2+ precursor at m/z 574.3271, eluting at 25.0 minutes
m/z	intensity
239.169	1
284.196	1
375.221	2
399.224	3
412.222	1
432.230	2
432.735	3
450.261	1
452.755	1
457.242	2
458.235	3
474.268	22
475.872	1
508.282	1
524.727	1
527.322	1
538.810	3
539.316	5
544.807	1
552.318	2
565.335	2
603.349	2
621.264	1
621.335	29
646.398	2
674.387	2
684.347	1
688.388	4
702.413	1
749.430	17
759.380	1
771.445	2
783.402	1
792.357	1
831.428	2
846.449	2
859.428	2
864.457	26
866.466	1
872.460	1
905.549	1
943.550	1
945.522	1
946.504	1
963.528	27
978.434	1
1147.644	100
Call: ALVDKFPTTR
Reliability: moderate
Other possibilities: AIVDKFPTTR, very low
Observed mass: 1146.640 Da
Peaks accounted for for the leading candidate: [(1147.644, "p"), (621.335, "y_5"), (963.528, "y_8"), (864.457, "y_7"), (474.268, "y_4"), (749.430, "y_6"), (432.735, "y_7^2"), (538.810, "y_9^2"), (399.224, "b_4"), (674.387, "b_6"), (375.221, "y_6^2"), (846.449, "y_7-H2O"), (457.242, "y_4-NH3"), (646.398, "a_6"), (771.445, "b_7"), (284.196, "b_3"), (945.522, "y_8-H2O"), (527.322, "b_5"), (946.504, "y_8-NH3")]

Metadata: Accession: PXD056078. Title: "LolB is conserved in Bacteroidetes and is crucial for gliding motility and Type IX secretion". This sample is of Flavobacterium johnsoniae origin. Protease for the digest: trypsin. These spectra were measured on timsTOF Pro.